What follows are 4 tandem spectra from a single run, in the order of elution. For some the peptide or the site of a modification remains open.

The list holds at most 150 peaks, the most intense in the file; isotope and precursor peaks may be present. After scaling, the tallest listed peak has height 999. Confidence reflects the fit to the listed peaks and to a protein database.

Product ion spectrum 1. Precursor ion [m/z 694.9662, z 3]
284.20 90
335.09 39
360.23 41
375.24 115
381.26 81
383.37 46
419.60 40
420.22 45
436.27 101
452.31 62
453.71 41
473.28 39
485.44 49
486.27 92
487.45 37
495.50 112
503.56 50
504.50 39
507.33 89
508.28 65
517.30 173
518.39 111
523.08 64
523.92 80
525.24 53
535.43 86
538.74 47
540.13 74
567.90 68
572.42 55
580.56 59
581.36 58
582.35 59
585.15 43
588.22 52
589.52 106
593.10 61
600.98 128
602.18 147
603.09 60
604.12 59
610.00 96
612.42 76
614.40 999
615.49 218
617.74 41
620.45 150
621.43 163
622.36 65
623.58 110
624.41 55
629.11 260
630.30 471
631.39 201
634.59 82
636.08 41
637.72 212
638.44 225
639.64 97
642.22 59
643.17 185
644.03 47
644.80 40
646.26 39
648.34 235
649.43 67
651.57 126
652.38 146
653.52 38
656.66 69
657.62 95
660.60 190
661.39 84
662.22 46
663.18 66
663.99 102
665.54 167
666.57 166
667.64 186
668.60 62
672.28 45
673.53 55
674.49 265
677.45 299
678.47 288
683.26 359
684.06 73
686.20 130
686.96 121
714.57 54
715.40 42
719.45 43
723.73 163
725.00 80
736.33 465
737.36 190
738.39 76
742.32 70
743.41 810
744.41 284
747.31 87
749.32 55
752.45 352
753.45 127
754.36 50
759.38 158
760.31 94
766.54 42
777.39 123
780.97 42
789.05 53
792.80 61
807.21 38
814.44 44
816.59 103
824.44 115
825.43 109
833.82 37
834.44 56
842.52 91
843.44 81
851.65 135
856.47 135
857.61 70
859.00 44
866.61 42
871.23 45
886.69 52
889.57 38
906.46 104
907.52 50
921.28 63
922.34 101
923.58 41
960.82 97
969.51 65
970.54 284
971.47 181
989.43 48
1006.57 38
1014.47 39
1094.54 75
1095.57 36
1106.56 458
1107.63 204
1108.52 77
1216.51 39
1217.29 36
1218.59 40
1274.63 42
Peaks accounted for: b3-NH3 = 284.20, y3 = 381.26, y4 = 452.31, b9^2 = 495.50, b10^2 = 523.92, b12^2 = 610.00, y18^3 = 614.40, b6-H2O or y6-H2O = 620.45, y6 or b6 = 638.44, b7-H2O = 677.45, y14^2 or b14^2 = 723.73, y7 = 752.45, y7 13C = 753.45, b16^2 = 816.59, b8-H2O = 824.44, b8 = 842.52, b9 = 989.43, y11 = 1094.54, y11 13C = 1095.57, b12 = 1218.59
Hits:
1. ENGHTVGFM[Oxidation]GDGINDAAAM[Dioxidation]K (0.85)
2. something else (0.15)
Mods: oxidation on M9 and dioxidation on M19; Molecular formula: C84H131N25O33S2; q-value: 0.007

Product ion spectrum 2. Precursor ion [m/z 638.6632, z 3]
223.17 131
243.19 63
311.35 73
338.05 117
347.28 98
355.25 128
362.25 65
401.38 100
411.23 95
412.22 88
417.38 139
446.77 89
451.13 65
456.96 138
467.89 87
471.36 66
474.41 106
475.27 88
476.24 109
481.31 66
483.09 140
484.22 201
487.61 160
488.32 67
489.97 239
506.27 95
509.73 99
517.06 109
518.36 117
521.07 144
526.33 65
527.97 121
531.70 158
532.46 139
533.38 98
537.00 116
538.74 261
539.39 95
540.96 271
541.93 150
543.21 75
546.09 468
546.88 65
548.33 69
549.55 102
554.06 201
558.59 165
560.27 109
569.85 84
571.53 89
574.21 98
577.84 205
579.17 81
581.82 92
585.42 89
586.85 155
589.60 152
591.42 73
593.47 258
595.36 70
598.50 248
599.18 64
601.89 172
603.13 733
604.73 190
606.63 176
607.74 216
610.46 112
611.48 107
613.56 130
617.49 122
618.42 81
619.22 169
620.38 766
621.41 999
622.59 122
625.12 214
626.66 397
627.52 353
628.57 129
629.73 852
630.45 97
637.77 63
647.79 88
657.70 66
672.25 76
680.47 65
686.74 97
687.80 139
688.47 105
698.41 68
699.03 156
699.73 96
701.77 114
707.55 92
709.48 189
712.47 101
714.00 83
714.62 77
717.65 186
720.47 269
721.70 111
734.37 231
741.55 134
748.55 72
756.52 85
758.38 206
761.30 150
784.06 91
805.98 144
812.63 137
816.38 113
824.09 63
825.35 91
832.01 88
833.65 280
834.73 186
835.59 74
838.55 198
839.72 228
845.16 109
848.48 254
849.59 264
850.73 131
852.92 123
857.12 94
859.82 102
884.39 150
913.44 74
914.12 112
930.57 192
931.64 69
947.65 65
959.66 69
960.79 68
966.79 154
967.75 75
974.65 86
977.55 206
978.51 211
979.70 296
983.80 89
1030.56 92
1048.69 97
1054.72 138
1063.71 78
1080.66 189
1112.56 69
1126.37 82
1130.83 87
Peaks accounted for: b3-H2O = 362.25, b8^2 = 474.41, y9^2 = 540.96, y5 = 595.36, b10^2 = 603.13, y6 = 709.48, b6 = 720.47, y14^2 = 824.09, b7 = 833.65, y7 = 838.55, b8 = 947.65, y9 = 1080.66
Hits:
1. EHIINLLNQENADYVK via the M+1 peak (0.80)
2. EHIINLLN[Deamidated]QENADYVK (0.10)
3. something else (0.10)
The 1 Da shift has two readings: isotope or deamidation.

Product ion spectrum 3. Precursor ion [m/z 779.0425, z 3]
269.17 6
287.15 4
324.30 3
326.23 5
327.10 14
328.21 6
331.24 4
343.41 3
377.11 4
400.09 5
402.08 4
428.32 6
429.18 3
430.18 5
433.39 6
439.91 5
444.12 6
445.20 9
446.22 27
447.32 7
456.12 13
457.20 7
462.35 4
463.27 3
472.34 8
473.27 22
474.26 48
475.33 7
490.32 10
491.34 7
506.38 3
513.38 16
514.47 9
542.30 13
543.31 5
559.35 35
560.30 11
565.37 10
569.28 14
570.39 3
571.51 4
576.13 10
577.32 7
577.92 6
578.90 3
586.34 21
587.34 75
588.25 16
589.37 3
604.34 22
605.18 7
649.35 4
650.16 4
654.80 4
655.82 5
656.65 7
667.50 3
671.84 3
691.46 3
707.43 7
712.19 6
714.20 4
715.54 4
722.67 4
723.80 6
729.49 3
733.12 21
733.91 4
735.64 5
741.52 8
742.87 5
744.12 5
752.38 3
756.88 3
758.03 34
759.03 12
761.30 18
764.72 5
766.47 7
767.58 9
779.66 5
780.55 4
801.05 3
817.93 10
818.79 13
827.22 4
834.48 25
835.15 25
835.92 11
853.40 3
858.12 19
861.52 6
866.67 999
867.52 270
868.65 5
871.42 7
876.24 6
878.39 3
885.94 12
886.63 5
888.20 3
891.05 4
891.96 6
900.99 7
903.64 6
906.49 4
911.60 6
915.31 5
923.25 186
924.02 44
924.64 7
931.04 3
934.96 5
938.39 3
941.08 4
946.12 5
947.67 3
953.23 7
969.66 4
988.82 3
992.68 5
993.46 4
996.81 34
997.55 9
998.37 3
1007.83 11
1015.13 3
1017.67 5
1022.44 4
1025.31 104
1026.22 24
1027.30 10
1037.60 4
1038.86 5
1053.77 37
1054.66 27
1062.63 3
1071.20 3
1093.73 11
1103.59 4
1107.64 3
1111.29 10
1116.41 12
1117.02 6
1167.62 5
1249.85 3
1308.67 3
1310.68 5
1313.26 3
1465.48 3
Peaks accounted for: b6 = 604.34, b6 13C = 605.18, y12^2 = 733.12, b8 = 758.03, b8 13C = 759.03, y15^2 = 866.67, y16^2 = 923.25, y17^2 = 996.81, y8 = 1025.31, y8 13C = 1026.22, y19^2 = 1053.77
Hits:
1. NN[Deamidated]GGFIPGIRPGEPTM[Oxidation]DYLNR (0.80)
2. N[Deamidated]NGGFIPGIRPGEPTM[Oxidation]DYLNR (0.05)
3. something else (0.15)
The peaks do not settle the modification site.
Protein's organism: Clostridioides difficile

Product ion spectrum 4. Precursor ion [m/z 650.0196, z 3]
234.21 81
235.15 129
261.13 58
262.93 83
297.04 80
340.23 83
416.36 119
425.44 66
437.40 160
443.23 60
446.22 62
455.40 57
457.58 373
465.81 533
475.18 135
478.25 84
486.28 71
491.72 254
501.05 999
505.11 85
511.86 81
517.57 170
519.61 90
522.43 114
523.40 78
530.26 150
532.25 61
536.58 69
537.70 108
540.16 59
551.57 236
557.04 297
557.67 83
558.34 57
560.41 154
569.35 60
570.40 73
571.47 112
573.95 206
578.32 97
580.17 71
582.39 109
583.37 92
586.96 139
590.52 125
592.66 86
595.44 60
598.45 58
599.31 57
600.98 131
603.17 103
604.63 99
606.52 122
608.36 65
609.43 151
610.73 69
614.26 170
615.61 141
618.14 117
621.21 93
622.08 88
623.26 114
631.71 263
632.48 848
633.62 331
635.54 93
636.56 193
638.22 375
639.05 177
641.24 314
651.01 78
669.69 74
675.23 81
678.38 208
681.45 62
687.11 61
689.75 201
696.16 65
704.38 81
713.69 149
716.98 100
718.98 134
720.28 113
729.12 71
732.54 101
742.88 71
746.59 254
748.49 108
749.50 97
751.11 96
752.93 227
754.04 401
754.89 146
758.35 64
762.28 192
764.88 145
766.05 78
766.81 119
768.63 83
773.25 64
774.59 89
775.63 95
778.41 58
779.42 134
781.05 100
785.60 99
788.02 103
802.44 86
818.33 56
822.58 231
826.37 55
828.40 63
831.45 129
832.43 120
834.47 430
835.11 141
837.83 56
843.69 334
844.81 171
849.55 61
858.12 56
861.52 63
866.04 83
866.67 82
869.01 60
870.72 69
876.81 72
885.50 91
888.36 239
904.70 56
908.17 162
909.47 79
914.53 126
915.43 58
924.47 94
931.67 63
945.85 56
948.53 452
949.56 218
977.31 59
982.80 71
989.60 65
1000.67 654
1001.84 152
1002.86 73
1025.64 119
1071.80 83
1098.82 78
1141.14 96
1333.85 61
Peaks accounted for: nothing assigned
Hits: no peptide assigned

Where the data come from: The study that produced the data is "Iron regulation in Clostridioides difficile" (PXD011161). Biological source: Clostridioides difficile 050-P50-2011. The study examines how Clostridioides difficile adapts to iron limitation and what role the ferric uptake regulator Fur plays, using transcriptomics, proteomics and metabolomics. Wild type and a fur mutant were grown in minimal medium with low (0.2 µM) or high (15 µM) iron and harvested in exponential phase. Conditions of this sample: material: cells (cytoplasmic proteome); genotype: wild type; treatment: high iron; dose: 15 µM iron; time: exponential growth phase; medium: Clostridium difficile minimal medium (CDMM). Digestion enzyme: trypsin. Measured on LTQ Orbitrap Elite (CID). The fragment scans are low resolution (about ±0.5 m/z).